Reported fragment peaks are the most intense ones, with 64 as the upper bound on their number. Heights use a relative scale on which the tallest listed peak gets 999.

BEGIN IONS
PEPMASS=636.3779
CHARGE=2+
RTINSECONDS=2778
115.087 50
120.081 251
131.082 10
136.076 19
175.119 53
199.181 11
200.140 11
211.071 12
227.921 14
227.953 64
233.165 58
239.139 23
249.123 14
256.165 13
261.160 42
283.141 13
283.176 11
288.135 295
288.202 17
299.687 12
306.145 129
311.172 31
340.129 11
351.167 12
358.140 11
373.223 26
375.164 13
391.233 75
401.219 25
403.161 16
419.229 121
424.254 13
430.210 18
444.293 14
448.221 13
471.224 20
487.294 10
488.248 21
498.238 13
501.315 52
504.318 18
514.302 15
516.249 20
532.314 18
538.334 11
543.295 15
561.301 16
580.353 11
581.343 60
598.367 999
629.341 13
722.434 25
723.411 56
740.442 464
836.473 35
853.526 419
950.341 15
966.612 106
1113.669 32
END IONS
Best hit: no confident match

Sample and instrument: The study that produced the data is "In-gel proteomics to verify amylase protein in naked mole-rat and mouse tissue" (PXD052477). The study covers Mus musculus and Heterocephalus glaber. Conditions of this sample: extract: in-gel tryptic digest. Protein cleavage by trypsin. MS2 spectra: HCD, acquired on Orbitrap Exploris 480.